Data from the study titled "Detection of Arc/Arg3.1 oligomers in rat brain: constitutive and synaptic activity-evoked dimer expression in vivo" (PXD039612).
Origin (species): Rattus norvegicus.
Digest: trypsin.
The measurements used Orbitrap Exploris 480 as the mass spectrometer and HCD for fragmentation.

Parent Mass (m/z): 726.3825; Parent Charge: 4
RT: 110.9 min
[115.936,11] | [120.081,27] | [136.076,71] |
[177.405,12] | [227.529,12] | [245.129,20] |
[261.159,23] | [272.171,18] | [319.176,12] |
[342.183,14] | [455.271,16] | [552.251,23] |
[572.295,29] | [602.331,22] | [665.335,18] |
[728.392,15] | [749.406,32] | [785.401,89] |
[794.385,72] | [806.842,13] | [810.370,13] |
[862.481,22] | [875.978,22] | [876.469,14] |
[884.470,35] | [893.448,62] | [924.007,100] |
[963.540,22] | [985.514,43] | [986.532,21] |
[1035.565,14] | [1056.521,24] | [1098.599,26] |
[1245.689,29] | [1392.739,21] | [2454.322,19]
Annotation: 120.081 imm. F; 136.076 imm. Y; 245.129 internal-PF; 261.159 internal-FL; 272.171 y(2); 342.183 internal-PPF; 552.251 b(5); 572.295 y(4); 602.331 internal-PPFLF; 665.335 b(6); 728.392 y(6); 785.401 y(7); 794.385 b(7); 884.470 y(8); 893.448 b(8); 924.007 y(16)++; 985.514 y(9); 1056.521 b(9); 1098.599 y(10); 1245.689 y(11); 1392.739 y(12)
Potential peptides:
  AHQNTLEVYPPFLFFLTVGGVYHPR | 0.99
PTMs: none
Elemental formula: C140H200N34O34
Calculated monoisotopic mass: 2901.4966 Da
Mass error: +1.5 ppm
Backbone bonds with an ion: 14 of 24
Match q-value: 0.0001
Residues whose order the peaks leave open: A1-T5, P10-L13, G20-V21, Y22-H23, P24-R25